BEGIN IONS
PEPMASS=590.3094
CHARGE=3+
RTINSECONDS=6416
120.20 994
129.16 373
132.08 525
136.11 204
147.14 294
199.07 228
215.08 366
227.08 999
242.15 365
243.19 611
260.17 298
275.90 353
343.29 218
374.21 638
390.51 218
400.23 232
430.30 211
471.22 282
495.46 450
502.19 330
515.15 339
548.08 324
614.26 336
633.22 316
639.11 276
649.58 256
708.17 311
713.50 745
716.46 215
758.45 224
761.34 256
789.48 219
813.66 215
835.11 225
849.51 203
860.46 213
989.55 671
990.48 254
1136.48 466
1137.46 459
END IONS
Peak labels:
  132.08 y1
  260.17 y2
  633.22 y5
  215.08 b2
  400.23 b4
  515.15 b5
  614.26 b6
  713.50 b7
  860.46 b8
  989.55 b9
  495.46 b9^2
  1136.48 b10
  242.15 y2-H2O
  120.20 imm F
  990.48 b9 isotope
Best candidate: LTGKDVVFEFPEFQL [near certain, 99%]
Formula: C85H125N17O24 | Precursor mass error: -1.1 ppm | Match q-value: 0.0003 | Residues whose order the peaks leave open: L1-T2, G3-K4, P11-F13

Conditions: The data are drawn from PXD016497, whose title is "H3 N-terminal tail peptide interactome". Taxonomy: Xenopus laevis. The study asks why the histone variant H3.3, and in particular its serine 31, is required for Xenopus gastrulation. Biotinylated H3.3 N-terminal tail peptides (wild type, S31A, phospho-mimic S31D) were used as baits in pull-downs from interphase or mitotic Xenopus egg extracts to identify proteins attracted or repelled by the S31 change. Digestion enzyme: trypsin. Spectra from Orbitrap Fusion, fragmentation method HCD. Low-resolution MS/MS; allow 0.5 m/z on fragment masses.